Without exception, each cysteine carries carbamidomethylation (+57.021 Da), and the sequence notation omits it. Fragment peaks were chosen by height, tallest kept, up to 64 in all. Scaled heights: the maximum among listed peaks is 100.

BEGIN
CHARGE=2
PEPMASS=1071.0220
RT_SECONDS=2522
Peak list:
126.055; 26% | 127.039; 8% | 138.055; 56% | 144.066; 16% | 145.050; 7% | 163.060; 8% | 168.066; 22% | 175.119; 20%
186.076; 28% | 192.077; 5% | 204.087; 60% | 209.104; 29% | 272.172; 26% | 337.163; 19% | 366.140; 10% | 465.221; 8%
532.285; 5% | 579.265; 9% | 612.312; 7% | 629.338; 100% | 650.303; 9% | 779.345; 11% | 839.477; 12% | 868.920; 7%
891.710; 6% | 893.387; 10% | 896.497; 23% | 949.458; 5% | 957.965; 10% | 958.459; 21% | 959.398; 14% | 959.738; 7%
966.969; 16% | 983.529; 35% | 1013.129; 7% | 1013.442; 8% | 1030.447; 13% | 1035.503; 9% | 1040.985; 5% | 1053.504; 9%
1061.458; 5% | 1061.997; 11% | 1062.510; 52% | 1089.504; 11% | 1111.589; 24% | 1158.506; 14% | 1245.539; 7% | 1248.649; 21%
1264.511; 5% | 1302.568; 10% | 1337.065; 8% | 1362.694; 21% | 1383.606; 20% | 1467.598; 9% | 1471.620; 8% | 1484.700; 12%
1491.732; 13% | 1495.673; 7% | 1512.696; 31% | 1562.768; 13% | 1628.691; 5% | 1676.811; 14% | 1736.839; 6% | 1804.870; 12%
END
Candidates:
  AHQQNAENHQSGPIPGGSGVR 99%
Modifications: none
Matched intensity: 59%
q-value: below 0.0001
Fragment annotation: 629.338 is y7 | 1062.510 is p-NH3²⁺ | 983.529 is y11 | 1512.696 is b14 | 209.104 is b2 | 1111.589 is y12 | 896.497 is y10 | 958.459 is y19-NH3²⁺ | 1248.649 is y13 | 1362.694 is y14 | 175.119 is y1 | 337.163 is b3 | 966.969 is y19²⁺ | 1158.506 is b10 | 1676.811 is y17 | 1491.732 is y15 | 1030.447 is b9 | 1562.768 is y16 | 1484.700 is a14 | 839.477 is y9 | 1804.870 is y18 | 779.345 is b7 | 1302.568 is b12 | 893.387 is b8 | 957.965 is y19-H2O²⁺ | 650.303 is b6 | 1035.503 is y20²⁺ | 579.265 is b5 | 465.221 is b4 | 1245.539 is b11 | 1495.673 is b14-NH3 | 612.312 is y7-NH3 | 532.285 is y6

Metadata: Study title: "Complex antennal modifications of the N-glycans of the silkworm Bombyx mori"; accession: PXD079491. Organism(s): Bombyx mori. The enzyme used for digestion was trypsin. Precursors were fragmented using HCD; instrument: Q Exactive HF.